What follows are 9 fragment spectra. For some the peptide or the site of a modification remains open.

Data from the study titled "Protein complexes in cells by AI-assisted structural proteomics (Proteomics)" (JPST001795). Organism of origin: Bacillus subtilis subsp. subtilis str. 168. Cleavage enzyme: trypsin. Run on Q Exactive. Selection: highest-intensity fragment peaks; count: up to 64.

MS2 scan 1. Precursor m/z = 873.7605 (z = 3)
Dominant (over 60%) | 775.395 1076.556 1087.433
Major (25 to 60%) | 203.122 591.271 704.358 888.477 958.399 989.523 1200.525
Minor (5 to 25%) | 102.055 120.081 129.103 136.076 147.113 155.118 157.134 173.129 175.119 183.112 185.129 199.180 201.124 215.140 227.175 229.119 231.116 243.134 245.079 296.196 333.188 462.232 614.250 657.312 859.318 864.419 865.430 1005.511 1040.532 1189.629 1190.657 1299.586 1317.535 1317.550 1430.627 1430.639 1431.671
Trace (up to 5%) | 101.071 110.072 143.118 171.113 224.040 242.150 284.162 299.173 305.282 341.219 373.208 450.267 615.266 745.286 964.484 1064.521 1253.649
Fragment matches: 102.055 immonium E, 157.134 internal IA-CO, 173.129 internal IS-CO, 175.119 y1, 183.112 internal IS-H2O, 185.129 internal IA, 199.180 internal LI-CO, 201.124 internal IS, 203.122 a2, 215.140 internal TI, 227.175 internal LI, 229.119 internal VE, 231.116 b2, 243.134 internal EL, 333.188 y3, 373.208 internal STIA, 462.232 y4, 591.271 y5, 704.358 y6, 775.395 y7, 888.477 y8, 989.523 y9, 1076.556 y10, 1189.629 y11, 1317.550 b12, 1430.627 b13
Putative peptide: VMPGDNTEMNVELISTIAIEEGTR (almost certain)
Formula: C109H183N29O41S2 | Monoisotopic mass: 2618.2568 Da | Mass error: +1.1 ppm

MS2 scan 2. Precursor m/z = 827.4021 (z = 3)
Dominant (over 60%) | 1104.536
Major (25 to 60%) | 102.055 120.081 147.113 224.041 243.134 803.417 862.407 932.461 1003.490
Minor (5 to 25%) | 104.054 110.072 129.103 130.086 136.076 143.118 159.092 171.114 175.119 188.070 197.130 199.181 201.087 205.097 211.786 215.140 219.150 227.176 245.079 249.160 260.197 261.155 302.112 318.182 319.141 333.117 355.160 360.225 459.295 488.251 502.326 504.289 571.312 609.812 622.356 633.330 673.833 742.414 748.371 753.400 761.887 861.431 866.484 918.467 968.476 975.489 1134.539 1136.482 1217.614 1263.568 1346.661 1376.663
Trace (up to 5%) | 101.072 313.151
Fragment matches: 102.055 immonium E, 104.054 immonium M, 129.103 y1-H2O, 130.086 y1-NH3, 136.076 immonium Y, 147.113 y1, 199.181 internal LL-CO, 201.087 internal AE, 215.140 internal IE-CO, 227.176 internal LL, 243.134 internal IE, 245.079 internal EN[Deamidated], 260.197 y2, 488.251 b8 2+, 502.326 y4, 504.289 b4, 633.330 b5, 673.833 b11 2+, 748.371 b6, 803.417 y7, 862.407 b7, 932.461 y8, 975.489 b8, 1003.490 y9, 1104.536 b9, 1134.539 y10, 1217.614 b10, 1263.568 y11, 1346.661 b11, 1376.663 y12
Putative peptide: RYLAEN[Deamidated]NIEIEMAEGDEELLK (more likely than not) or RYLAENN[Deamidated]IEIEMAEGDEELLK (less likely)

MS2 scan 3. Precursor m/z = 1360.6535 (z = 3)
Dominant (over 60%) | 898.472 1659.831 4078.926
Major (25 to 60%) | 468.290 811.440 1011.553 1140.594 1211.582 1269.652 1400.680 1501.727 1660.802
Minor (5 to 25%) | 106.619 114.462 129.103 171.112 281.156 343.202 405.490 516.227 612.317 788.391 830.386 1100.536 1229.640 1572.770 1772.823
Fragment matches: 129.103 y1-H2O, 171.112 b2, 468.290 y4, 516.227 b5, 811.440 y8, 898.472 y9, 1011.553 y10, 1100.536 y21 2+, 1140.594 y11, 1269.652 y12, 1400.680 y13, 1501.727 y14, 1572.770 y15
Putative peptide: GLEESIESINQHTDGQAAAVEQISATMQ[Deamidated]EISGSAQHLAK (highly likely)
Formula: C169H275N49O66S | Monoisotopic mass: 4078.9389 Da | Mass error: -0.1 ppm

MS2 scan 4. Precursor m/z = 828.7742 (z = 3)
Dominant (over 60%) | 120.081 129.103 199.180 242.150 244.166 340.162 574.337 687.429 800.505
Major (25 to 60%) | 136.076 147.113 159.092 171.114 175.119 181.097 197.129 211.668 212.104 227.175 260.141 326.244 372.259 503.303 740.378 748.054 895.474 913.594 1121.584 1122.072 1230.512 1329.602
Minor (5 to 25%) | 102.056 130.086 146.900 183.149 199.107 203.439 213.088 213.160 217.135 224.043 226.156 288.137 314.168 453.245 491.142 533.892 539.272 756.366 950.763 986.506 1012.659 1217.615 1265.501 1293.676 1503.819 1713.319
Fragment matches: 102.056 immonium E, 129.103 y1-H2O, 130.086 y1-NH3, 147.113 y1, 226.156 y2-H2O, 242.150 b3, 244.166 y2, 326.244 internal VLI, 340.162 internal PNQ, 372.259 y3, 453.245 b5, 491.142 internal EDMD, 503.303 y4, 574.337 y5, 687.429 y6, 740.378 internal PNQLC[+71.0371]I, 800.505 y7, 895.474 y15 2+, 913.594 y8, 1012.659 y9, 1121.584 y19 2+
Putative peptide: GALPNQLC[+71.0371]IEDMDVLILAMKPK as its M+1 isotope (highly likely)

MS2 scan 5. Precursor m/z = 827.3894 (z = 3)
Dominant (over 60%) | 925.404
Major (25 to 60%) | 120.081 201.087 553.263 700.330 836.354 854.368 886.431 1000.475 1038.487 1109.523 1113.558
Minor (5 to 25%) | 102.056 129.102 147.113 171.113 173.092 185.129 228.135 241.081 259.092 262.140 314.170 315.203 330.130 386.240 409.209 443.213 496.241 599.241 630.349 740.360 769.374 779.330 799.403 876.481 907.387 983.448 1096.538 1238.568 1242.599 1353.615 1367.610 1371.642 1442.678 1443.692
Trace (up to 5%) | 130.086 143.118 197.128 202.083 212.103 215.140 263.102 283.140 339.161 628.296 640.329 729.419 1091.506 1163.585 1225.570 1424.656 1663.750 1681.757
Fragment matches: 102.056 immonium E, 120.081 immonium F, 129.102 y1-H2O, 130.086 y1-NH3, 147.113 y1, 173.092 internal AE-CO, 185.129 internal AL, 201.087 internal AE, 202.083 internal NS, 212.103 internal PN, 228.135 internal IN, 241.081 internal EE-H2O, 259.092 internal EE, 262.140 y2, 263.102 internal FD, 314.170 internal LAE, 330.130 internal AEE, 409.209 y3, 443.213 internal LAEE, 496.241 y4, 553.263 y5, 599.241 b7, 700.330 y6, 769.374 y14-H2O 2+, 779.330 b9-H2O, 799.403 y7, 836.354 b10-H2O, 854.368 b10, 886.431 y8, 907.387 b11-H2O, 925.404 b11, 983.448 y9-NH3, 1000.475 y9, 1038.487 b12, 1096.538 y10-NH3, 1109.523 b13, 1113.558 y10, 1225.570 y11-NH3, 1238.568 b14, 1242.599 y11, 1367.610 b15, 1371.642 y12, 1442.678 y13, 1443.692 y13 isotope, 1663.750 b18-H2O, 1681.757 b18
Putative peptide: SPNGGGEPTGALAEEINSVFGSFDK (almost certain)
Formula: C107H162N28O40 | Monoisotopic mass: 2479.1503 Da | Mass error: -1.6 ppm

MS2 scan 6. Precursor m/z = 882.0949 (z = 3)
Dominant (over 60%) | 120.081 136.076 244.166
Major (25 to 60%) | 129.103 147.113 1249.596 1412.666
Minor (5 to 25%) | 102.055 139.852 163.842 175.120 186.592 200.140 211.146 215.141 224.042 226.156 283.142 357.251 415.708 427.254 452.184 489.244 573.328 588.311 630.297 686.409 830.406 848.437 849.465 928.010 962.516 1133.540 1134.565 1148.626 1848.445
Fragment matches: 102.055 immonium E, 120.081 immonium F, 129.103 y1-H2O, 136.076 immonium Y, 147.113 y1, 200.140 a2, 211.146 internal IP, 226.156 y2-H2O, 244.166 y2, 357.251 y3, 573.328 y5, 630.297 b6-H2O, 686.409 y6, 830.406 b8-H2O, 962.516 y8, 1133.540 b11, 1134.565 y10, 1249.596 y11, 1412.666 y12
Putative peptide: QVSTMTSLLDGVYDGDFELSEIPK (highly likely)
Formula: C116H182N26O42S | Monoisotopic mass: 2643.2626 Da | Mass error: +0.1 ppm

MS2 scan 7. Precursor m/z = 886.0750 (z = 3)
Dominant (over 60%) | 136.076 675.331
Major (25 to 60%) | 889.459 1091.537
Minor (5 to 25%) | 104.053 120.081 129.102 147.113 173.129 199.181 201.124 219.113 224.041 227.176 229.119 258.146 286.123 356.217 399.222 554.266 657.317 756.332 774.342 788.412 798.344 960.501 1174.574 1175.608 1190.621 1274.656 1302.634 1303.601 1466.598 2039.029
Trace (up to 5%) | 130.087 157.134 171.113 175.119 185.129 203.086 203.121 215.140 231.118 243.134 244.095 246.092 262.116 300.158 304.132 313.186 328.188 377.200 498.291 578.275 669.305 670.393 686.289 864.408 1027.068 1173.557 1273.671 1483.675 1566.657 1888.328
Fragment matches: 104.053 immonium M, 129.102 y1-H2O, 130.087 y1-NH3, 136.076 immonium Y, 147.113 y1, 157.134 internal AI-CO, 171.113 internal IG, 173.129 a2, 185.129 internal AI, 201.124 b2, 203.086 internal MA, 203.121 internal VM-CO, 215.140 internal TL, 229.119 internal ID, 231.118 internal VM, 258.146 b3, 286.123 internal MAT-H2O, 304.132 internal MAT, 377.200 y3, 399.222 internal TLPS, 578.275 y5, 657.317 y6-H2O, 675.331 y6, 686.289 b7-NH3, 756.332 b8-H2O, 774.342 b8, 788.412 y7, 889.459 y8, 960.501 y9, 1091.537 y10, 1190.621 y11, 1466.598 b14
Putative peptide: SIGMQDAAIDEN[Deamidated]GYVMATLPSNTEK (highly likely)
Formula: C111H178N28O43S2 | Monoisotopic mass: 2655.2044 Da | Mass error: -0.5 ppm

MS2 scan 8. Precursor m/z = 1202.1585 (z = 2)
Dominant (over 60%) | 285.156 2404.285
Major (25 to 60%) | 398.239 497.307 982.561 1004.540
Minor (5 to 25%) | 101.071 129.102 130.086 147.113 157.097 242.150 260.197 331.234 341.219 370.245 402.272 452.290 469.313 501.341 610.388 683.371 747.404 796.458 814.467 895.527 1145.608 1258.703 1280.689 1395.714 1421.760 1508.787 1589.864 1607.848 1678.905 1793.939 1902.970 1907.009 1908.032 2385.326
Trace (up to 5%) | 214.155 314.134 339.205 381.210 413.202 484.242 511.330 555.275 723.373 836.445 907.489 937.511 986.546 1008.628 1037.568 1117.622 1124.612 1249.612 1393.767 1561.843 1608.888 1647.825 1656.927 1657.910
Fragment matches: 101.071 immonium Q, 129.102 a2, 130.086 y1-NH3, 147.113 y1, 157.097 b2, 214.155 internal QL-CO, 242.150 internal QL, 260.197 y2, 285.156 b3, 314.134 internal PTD, 331.234 y3, 341.219 internal VQL, 370.245 a4, 381.210 b4-NH3, 398.239 b4, 402.272 y4, 413.202 internal PTDV, 469.313 a5, 484.242 internal PTDVA, 497.307 b5, 501.341 y5, 555.275 internal PTDVAA, 610.388 b6, 796.458 b8, 814.467 y8, 895.527 b9, 982.561 y10, 1117.622 a11, 1145.608 b11, 1258.703 y12, 1393.767 a13, 1395.714 y13, 1421.760 b13, 1508.787 y14, 1589.864 b15, 1607.848 y15, 1678.905 y16, 1793.939 y17, 1902.970 b18, 1907.009 y18
Putative peptide: GVQLVLDAVLDYLPAPTDVAAIK + a sodium ion in place of a proton (+21.982 Da) (site open) (highly likely)

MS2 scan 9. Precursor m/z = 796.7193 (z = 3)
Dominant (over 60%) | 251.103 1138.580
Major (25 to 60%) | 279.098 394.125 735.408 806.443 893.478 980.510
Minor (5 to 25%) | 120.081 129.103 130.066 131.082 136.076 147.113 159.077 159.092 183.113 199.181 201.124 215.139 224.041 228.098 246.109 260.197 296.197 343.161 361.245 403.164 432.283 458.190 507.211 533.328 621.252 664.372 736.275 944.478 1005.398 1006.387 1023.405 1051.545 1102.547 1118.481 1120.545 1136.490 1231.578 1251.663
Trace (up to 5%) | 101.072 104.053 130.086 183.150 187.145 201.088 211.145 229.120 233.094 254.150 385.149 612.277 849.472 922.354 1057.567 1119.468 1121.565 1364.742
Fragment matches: 104.053 immonium M, 129.103 y1-H2O, 130.086 y1-NH3, 131.082 internal SA-CO, 136.076 immonium Y, 147.113 y1, 159.077 internal SA, 159.092 immonium W, 183.113 internal IS-H2O, 187.145 internal TL-CO, 201.124 internal IS, 215.139 internal TL, 228.098 internal SAS-H2O, 229.120 internal DL, 233.094 internal MT, 246.109 internal SAS, 251.103 a2, 260.197 y2, 279.098 b2, 343.161 internal DLN, 361.245 y3, 385.149 internal DWT-H2O, 394.125 b3, 403.164 internal DWT, 432.283 y4, 458.190 internal DLND, 507.211 b4, 533.328 y5, 621.252 b5, 664.372 y6, 735.408 y7, 736.275 b6, 806.443 y8, 893.478 y9, 922.354 b7, 980.510 y10, 1005.398 b8-H2O, 1006.387 b8-NH3, 1023.405 b8, 1051.545 y11, 1118.481 b9-H2O, 1119.468 b9-NH3, 1136.490 b9, 1138.580 y12, 1251.663 y13, 1364.742 y14
Putative peptide: DYDLNDWTLISASSAAMTATLK as its M+1 isotope (almost certain)
Formula: C104H163N25O37S | Monoisotopic mass: 2386.1362 Da